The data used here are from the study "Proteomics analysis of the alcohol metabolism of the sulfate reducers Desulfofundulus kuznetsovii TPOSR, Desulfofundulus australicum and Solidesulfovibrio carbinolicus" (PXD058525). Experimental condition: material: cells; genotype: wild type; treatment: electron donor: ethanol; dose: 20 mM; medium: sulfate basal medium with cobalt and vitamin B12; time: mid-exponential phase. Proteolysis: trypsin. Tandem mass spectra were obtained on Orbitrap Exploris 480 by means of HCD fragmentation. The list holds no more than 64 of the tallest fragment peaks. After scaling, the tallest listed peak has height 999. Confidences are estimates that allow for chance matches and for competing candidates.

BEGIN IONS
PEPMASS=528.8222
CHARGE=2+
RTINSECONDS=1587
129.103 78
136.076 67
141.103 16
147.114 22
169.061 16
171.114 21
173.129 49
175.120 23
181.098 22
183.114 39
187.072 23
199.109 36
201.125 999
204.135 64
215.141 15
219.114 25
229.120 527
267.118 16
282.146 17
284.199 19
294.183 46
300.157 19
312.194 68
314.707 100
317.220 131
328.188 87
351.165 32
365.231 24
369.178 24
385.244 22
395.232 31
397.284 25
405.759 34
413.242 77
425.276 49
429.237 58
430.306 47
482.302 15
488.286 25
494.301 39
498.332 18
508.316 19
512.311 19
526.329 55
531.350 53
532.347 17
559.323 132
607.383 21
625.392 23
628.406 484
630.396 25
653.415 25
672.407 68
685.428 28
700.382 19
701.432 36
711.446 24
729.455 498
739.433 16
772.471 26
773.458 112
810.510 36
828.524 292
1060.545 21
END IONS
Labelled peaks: 147.114 = y1, 204.135 = y2, 317.220 = y3, 430.306 = y4, 531.350 = y5, 628.406 = y6, 314.707 = y6^2, 729.455 = y7, 365.231 = y7^2, 828.524 = y8, 229.120 = b2, 328.188 = b3, 429.237 = b4, 129.103 = y1-H2O, 711.446 = y7-H2O, 810.510 = y8-H2O, 405.759 = y8-H2O^2, 201.125 = a2, 171.114 = int IG, 181.098 = int TP-H2O, 199.109 = int TP, 215.141 = int TI, 282.146 = int TPT-H2O, 284.199 = int IIG, 294.183 = int PTI-H2O, 300.157 = int TPT, 312.194 = int PTI, 385.244 = int TIIG, 413.242 = int TPTI, 425.276 = int PTII, 482.302 = int PTIIG
Candidates, best first:
  DLVTPTIIGK, 0.99
Elemental formula: C48H85N11O15 | Error: +6.8 ppm | Matched intensity: 78% | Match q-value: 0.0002 | Protein match: Heterodisulfide reductase subunit E (C3Y92_17690, A0A4P6HNY6)
Likely also present: EGVTLAELAR/2 at m/z 529.80, with 175.120 = y1, 187.072 = b2, 488.286 = y4, 559.323 = y5, 672.407 = y6, 773.458 = y7